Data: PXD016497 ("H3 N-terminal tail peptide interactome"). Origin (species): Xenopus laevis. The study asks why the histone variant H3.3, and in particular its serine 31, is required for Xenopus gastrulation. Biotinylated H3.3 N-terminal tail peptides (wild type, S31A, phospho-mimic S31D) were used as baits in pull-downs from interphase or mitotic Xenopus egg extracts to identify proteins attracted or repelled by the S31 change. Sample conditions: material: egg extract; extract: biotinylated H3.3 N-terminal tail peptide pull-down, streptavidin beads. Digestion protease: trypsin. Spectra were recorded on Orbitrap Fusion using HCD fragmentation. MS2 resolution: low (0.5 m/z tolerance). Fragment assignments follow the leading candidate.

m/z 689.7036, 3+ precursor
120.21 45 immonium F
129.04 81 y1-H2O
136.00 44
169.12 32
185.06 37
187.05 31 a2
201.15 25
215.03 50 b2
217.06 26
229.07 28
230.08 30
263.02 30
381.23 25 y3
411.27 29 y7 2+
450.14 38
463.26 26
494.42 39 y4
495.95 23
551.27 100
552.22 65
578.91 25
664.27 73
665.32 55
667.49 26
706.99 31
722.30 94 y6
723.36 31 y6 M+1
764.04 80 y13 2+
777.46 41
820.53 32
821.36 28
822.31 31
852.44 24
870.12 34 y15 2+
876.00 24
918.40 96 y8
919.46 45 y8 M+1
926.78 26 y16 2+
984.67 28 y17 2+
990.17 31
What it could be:
  VDNPDPERLIPVPMISFK (confidence 99%)
Mods: none
Molecular formula: C94H151N23O27S
Monoisotopic mass: 2066.0870 Da
Precursor error: +0.9 ppm
Backbone bonds with an ion: 9 of 17
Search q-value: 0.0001
Species: Xenopus laevis
Residues whose order the peaks leave open: P4-D5, P6-I10, P13-M14, S16-K18